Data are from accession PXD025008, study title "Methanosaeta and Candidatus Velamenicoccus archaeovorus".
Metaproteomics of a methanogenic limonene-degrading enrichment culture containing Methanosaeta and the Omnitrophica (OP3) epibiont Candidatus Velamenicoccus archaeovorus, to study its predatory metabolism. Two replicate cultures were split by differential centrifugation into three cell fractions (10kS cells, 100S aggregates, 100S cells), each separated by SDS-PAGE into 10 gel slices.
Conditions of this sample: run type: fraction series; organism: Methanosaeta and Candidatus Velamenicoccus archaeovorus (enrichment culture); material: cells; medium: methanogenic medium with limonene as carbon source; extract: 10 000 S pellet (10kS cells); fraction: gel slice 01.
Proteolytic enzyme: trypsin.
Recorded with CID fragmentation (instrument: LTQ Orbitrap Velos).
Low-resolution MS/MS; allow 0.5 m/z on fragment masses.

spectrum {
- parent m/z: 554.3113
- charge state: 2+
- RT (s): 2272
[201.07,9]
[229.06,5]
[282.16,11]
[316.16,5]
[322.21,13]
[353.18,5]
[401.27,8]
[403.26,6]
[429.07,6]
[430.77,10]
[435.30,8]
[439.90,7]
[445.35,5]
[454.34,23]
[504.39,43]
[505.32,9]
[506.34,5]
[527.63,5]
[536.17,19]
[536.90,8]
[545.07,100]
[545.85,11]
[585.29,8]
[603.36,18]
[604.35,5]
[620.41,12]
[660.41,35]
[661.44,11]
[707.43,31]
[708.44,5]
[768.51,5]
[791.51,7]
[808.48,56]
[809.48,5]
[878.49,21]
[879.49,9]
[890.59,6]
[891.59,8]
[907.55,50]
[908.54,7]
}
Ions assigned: 545.07 -> parent-H2O++ | 808.48 -> y7 | 907.55 -> y8 | 707.43 -> y6 | 454.34 -> y8++ | 603.36 -> y5-NH3 | 322.21 -> y2 | 620.41 -> y5 | 282.16 -> b3-H2O | 201.07 -> b2 | 401.27 -> b4 | 435.30 -> y3 | 585.29 -> b6-NH3 | 791.51 -> y7-NH3 | 908.54 -> y8 13C | 890.59 -> y8-NH3 | 809.48 -> y7 13C | 708.44 -> y6 13C | 604.35 -> y5-NH3 13C | 445.35 -> y8-H2O++ | 768.51 -> b8-H2O | 506.34 -> y4
Candidates:
- VTVTSNAIFR - 0.99
Elemental formula: C49H82N14O15
Monoisotopic mass: 1106.6084 Da
Explained intensity: 64%
Cleavages seen: 7 of 9
Measured neutral mass: 1106.608 Da
Order taken from the database: V1-T2, F9-R10